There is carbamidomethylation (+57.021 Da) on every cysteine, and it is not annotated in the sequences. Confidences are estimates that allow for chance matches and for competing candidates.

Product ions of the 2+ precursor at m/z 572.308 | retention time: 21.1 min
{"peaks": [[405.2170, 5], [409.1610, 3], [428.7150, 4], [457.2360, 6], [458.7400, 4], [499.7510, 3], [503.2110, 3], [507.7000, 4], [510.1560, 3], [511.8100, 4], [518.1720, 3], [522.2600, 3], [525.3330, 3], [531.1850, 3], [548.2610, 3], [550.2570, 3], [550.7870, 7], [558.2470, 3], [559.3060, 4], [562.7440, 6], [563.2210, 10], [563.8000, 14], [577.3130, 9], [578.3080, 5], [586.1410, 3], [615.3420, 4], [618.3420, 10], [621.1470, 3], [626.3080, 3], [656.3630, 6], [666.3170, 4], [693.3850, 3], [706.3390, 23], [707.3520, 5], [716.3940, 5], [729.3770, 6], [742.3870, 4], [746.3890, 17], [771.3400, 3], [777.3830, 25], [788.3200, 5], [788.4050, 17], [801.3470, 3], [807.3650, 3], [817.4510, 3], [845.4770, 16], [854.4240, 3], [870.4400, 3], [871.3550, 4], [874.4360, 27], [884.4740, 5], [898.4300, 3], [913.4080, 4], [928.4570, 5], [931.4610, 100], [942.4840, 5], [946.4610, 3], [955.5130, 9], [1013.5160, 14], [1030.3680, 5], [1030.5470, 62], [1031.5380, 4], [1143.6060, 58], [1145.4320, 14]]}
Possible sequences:
  LVGPAETAVMR (near certain)
Mods: none; Elemental formula: C49H86N14O15S; Calculated monoisotopic mass: 1142.6118 Da; Backbone bonds with an ion: 6 of 10; Protein: Enoyl reductase (ER) domain-containing protein (PDIGIT_LOCUS14562, A0A9W4USP6); Neutral mass: 1142.601 Da; Order not shown by the fragments: T7-R11
Matched peaks: {"577.3130": "y5", "706.3390": "y6", "777.3830": "y7", "874.4360": "y8", "931.4610": "y9", "1030.5470": "y10", "559.3060": "y5-H2O", "428.7150": "y8-H2O^2", "457.2360": "y9-H2O^2", "1013.5160": "y10-NH3", "563.8000": "prec-NH3^2", "1143.6060": "prec"}

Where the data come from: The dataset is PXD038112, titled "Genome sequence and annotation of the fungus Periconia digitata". The origin of the sample is Periconia digitata. Recorded for this sample: strain: Y3 (CNCM I-4278); material: mycelium. Cleavage enzyme: trypsin. MS used: timsTOF Pro.